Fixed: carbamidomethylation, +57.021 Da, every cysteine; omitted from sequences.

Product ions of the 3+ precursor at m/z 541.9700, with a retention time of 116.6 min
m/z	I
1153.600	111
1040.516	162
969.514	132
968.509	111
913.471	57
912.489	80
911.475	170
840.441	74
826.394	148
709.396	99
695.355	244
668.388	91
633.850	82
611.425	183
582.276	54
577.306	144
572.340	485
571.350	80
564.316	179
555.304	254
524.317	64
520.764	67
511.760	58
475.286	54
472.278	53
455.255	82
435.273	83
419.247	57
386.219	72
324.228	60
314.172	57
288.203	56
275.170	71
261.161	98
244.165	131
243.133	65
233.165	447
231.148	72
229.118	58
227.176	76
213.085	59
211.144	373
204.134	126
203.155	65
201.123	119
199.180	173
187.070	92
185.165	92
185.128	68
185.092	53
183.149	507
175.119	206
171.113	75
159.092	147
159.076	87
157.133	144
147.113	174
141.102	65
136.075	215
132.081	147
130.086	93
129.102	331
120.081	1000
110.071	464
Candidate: LFPLIQ(deam)AMHPSLAGK (confidence 99%)
Mods: deamidation on Q6
Calculated monoisotopic mass: 1622.8854 Da
Precursor error: +1.7 ppm
Share of listed intensity explained: 63%
Backbone bonds with an ion: 12 of 14
Protein: Polyadenylate-binding protein 1 (Pabpc1, P29341)
Location: 566-580
Neutral mass: 1622.888 Da
Order not fixed by the main ion series: L1-F2, S11-L12
What each peak is:
ion	m/z
y1	147.11
y2	204.13
y3	275.17
y5	475.29
y6	572.34
y7	709.40
y8	840.44
y9	911.48
y10	1040.52
y10++	520.76
y11	1153.60
y11++	577.31
y12++	633.85
b2	261.16
y1-H2O	129.10
y1-NH3	130.09
y10-H2O++	511.76
a2	233.17
LA-CO internal	157.13
PL-CO internal	183.15
PS internal	185.09
LA internal	185.13
LI-CO internal	199.18
SL internal	201.12
PL internal	211.14
LI internal	227.18
IQ(deam) internal	243.13
IQ(deam)A internal	314.17
PLI internal	324.23
imm H	110.07
imm F	120.08

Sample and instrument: Sample from Mus musculus. Protease used: trypsin. Which instrument and fragmentation? Orbitrap Exploris 480 and HCD.